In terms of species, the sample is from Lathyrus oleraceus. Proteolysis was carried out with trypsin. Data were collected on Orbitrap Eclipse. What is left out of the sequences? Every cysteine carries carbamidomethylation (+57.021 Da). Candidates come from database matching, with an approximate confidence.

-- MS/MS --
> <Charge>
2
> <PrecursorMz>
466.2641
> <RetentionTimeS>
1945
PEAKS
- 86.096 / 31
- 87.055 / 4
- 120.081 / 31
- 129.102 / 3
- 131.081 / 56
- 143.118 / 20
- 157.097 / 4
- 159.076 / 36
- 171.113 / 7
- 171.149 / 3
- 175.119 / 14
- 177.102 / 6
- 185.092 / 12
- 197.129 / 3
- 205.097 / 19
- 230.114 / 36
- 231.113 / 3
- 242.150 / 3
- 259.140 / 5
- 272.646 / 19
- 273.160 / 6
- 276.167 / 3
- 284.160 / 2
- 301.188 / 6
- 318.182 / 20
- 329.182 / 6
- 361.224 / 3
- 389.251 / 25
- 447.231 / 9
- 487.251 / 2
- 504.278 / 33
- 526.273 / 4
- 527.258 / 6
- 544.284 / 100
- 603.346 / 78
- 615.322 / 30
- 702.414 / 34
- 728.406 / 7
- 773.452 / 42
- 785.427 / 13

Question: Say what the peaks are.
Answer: y5 (603.35); a2 (131.08); y7 (773.45); b3 (230.11); b2 (159.08); y6 (702.41); y4 (504.28); immonium L/I (86.10); y3 (389.25); int(AV-CO) (143.12); y1 (175.12); int(AV) (171.11); a4 (301.19); b4 (329.18); y2-NH3 (259.14); y2 (276.17); int(AAV) (242.15); y4-NH3 (487.25)

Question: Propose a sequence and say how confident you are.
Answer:
- SAAVVDITR [firm, 99%]
Likely co-fragmented peptide: FGLAPSANR, 2+, precursor 466.75. Ions: b2 (205.10); b3 (318.18); y4 (447.23); y5 (544.28); y6 (615.32); y7 (728.41); y8 (785.43)